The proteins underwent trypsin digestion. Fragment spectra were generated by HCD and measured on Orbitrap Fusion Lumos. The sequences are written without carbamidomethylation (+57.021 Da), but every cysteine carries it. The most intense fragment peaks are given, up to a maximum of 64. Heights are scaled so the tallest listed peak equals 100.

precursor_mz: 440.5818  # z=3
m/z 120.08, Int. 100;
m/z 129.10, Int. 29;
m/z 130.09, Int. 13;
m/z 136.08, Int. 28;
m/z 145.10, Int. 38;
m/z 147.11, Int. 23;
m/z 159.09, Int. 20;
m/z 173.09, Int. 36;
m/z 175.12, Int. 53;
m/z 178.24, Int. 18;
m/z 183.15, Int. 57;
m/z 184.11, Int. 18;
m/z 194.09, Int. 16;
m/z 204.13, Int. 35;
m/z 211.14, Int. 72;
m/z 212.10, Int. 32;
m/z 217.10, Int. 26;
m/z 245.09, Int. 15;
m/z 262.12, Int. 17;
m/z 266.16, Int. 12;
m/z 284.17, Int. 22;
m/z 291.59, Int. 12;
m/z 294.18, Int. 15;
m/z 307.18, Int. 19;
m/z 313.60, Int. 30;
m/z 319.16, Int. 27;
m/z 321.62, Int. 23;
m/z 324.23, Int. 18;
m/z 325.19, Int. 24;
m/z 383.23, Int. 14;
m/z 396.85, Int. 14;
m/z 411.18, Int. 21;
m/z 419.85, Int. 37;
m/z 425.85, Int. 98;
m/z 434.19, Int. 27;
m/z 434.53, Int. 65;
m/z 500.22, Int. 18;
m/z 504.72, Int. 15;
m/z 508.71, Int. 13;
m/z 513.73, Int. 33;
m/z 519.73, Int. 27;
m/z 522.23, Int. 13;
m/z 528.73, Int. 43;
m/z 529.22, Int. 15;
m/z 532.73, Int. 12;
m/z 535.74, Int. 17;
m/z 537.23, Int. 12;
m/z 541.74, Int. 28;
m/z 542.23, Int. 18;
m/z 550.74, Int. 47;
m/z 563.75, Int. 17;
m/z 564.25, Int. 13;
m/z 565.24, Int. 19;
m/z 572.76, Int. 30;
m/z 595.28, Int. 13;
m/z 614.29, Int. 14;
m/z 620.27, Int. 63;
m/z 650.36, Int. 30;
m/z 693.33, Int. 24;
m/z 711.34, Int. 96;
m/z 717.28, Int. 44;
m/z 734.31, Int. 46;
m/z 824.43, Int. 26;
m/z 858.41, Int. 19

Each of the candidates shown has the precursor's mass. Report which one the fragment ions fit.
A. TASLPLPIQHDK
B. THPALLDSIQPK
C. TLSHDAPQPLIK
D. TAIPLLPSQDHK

Option D.

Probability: 0.99
Annotation:
mz,ion
147.11,y1
284.17,y2
614.29,y5
711.34,y6
824.43,y7
173.09,b2
383.23,b4
129.10,y1-18
130.09,y1-17
266.16,y2-18
693.33,y6-18
145.10,a2